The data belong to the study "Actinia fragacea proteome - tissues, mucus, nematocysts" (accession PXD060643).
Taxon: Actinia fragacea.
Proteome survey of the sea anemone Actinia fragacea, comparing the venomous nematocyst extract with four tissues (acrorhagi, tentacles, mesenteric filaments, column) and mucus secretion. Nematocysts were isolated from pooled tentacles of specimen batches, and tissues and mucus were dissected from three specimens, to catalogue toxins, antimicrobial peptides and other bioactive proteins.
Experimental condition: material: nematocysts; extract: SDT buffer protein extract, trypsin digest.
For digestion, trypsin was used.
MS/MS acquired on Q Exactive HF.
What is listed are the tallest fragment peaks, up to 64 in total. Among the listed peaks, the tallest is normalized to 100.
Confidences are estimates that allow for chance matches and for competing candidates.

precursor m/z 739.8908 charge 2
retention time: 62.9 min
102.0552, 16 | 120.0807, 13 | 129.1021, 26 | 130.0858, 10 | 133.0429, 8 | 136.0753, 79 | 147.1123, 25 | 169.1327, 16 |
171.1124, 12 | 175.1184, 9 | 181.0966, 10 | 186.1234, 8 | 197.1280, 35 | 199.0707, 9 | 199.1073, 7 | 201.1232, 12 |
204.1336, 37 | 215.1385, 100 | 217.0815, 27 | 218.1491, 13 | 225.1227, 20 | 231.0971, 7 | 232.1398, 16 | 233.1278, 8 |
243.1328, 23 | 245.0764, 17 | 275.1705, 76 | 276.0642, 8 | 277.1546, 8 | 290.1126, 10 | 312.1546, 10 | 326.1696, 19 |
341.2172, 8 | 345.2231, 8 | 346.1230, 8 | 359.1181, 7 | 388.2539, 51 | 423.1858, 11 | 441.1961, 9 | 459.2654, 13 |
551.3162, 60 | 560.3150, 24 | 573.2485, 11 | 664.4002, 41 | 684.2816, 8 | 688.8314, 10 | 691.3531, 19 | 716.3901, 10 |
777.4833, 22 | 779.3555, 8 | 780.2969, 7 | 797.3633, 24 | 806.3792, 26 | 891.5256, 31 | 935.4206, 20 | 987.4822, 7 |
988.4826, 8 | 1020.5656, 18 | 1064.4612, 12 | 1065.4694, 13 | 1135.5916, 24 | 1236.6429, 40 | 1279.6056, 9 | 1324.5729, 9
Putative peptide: ELTDENLLYIAGK (high, 99%)
Elemental formula: C66H107N15O23
Mass error: +0.4 ppm
Intensity explained: 67%
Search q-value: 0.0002
Protein match: Signal transducer and activator of transcription (LOC116286281, A0A6P8H7A5)
Location: 537-549
Neutral mass: 1477.767 Da
Residues the ladder does not order: E1-L2
Peak identities:
102.06  a1
129.10  y1-H2O
130.09  y1-NH3
136.08  imm. Y
147.11  y1
186.12  y2-H2O
199.07  int. TD-H2O
204.13  y2
215.14  a2
217.08  int. TD
225.12  b2-H2O
243.13  b2
245.08  int. DE
275.17  y3
277.15  int. LY
326.17  b3-H2O
341.22  int. NLL
346.12  int. TDE
359.12  int. DEN
388.25  y4
441.20  b4-H2O
551.32  y5
664.40  y6
684.28  b6-H2O
777.48  y7
797.36  b7-H2O
891.53  y8
1020.57  y9
1135.59  y10
1236.64  y11
Probably mixed in: GSYC[+57.0215]DPVLGTTEEDMTNLGR [z=3] - y1 175.12, y2 232.14, y3 345.22, y4 459.27, y5 560.32, y6 691.35, y7 806.38, y8 935.42, y9 1064.46